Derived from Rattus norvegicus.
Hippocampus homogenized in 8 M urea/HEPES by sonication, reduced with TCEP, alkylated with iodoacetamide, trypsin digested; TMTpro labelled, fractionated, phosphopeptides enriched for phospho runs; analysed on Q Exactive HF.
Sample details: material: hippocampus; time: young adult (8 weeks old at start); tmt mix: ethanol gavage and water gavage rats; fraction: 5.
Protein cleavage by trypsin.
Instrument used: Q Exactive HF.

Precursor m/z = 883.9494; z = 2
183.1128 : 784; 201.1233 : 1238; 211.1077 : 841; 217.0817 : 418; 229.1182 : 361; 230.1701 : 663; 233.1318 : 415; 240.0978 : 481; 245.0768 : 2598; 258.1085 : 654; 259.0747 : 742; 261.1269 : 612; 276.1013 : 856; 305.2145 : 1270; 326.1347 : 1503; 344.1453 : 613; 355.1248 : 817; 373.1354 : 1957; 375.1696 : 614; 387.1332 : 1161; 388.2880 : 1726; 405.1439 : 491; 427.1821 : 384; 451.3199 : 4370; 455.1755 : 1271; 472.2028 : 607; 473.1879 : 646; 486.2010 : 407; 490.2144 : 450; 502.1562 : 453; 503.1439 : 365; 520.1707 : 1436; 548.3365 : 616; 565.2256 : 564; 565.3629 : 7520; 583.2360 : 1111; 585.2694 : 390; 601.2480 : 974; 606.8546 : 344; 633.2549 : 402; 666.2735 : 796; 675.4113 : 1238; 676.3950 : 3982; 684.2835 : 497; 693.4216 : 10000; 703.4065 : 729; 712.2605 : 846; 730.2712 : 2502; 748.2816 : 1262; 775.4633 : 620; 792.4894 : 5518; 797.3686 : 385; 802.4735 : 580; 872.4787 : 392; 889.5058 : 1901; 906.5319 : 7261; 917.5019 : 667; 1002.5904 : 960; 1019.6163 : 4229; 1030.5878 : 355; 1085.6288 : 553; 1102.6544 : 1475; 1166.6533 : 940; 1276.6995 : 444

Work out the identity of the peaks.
{"451.3199": "y1", "565.3629": "y2", "693.4216": "y3", "792.4894": "y4", "906.5319": "y5", "1019.6163": "y6", "1166.6533": "y7", "229.1182": "b2", "344.1453": "b3", "473.1879": "b4", "601.2480": "b5", "748.2816": "b6", "548.3365": "y2-NH3", "675.4113": "y3-H2O", "676.3950": "y3-NH3", "775.4633": "y4-NH3", "889.5058": "y5-NH3", "1002.5904": "y6-NH3", "1102.6544": "y7-CH4SO", "211.1077": "b2-H2O", "326.1347": "b3-H2O", "455.1755": "b4-H2O", "583.2360": "b5-H2O", "684.2835": "b6-CH4SO", "730.2712": "b6-H2O", "797.3686": "b7-CH4SO", "201.1233": "a2", "217.0817": "DE-CO internal", "233.1318": "M(ox)L-CO internal", "240.0978": "EQ-H2O internal", "245.0768": "DE internal", "258.1085": "EQ internal", "261.1269": "M(ox)L internal", "276.1013": "QM(ox) internal", "355.1248": "DEQ-H2O internal", "373.1354": "DEQ internal", "375.1696": "M(ox)LN internal", "387.1332": "EQM(ox)-H2O internal", "405.1439": "EQM(ox) internal", "472.2028": "VDEQ internal", "520.1707": "DEQM(ox) internal", "305.2145": "cleaved tag"}

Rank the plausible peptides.
EVDEQM(ox)LNVQNK(tmtpro)
Conf.: 0.99